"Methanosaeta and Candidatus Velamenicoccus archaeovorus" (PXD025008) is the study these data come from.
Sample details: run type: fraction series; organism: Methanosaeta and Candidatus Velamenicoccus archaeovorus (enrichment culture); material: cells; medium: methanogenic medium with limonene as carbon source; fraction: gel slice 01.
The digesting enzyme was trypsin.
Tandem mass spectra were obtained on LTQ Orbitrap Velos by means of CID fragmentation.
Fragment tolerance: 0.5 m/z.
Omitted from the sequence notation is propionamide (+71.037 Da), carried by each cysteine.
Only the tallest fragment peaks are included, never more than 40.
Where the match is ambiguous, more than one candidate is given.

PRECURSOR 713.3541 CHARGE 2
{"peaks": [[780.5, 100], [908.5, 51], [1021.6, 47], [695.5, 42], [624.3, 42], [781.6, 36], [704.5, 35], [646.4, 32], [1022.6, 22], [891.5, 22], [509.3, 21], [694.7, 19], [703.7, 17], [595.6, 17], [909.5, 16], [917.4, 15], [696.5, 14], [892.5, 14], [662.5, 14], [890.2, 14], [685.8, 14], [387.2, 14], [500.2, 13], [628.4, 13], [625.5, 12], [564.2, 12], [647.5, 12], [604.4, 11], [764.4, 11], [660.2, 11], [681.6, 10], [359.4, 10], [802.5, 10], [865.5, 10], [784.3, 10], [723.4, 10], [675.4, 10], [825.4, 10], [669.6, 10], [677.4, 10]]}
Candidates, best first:
* MSSVLQGVDTNFK (confident)
Modifications: none
Calculated monoisotopic mass: 1424.6970 Da
Precursor error: -2.3 ppm
Matched intensity: 63%
Bonds covered: 7 of 12
Observed mass: 1424.694 Da
Stretches of unproven order: M1-S2, S3-V4, T10-K13
Annotation:
387.2 → b4-18
509.3 → y4
604.4 → y11^2
624.3 → y5
625.5 → y5 isotope
628.4 → b6-18
646.4 → b6
647.5 → b6 isotope
675.4 → a7
704.5 → precursor-18^2
723.4 → y6
780.5 → y7
781.6 → y7 isotope
802.5 → b8
908.5 → y8
909.5 → y8 isotope
917.4 → b9
1021.6 → y9
1022.6 → y9 isotope